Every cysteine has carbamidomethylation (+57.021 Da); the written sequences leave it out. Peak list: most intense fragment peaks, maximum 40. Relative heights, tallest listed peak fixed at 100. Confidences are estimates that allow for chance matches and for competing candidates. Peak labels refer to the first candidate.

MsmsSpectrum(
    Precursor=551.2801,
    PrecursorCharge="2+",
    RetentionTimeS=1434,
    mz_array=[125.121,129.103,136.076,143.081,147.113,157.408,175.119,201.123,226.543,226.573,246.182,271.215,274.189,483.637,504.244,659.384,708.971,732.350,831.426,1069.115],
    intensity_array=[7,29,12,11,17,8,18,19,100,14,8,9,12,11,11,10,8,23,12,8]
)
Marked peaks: 732.350 [y6], 175.119 [y1], 274.189 [y2], 831.426 [y7], 143.081 [b2], 504.244 [y4]
Possible identities:
* AAQVEVDDVR [0.99]
Modified residues: none
Molecular formula: C45H76N14O18
Calculated mass: 1100.5462 Da
Bond coverage: 6 of 9
Measured neutral mass: 1100.546 Da
Order taken from the database: E5-V6

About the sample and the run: The biological source of the sample is Fomitopsis pinicola. Protease for the digest: trypsin. Tandem mass spectra were obtained on Orbitrap Exploris 480.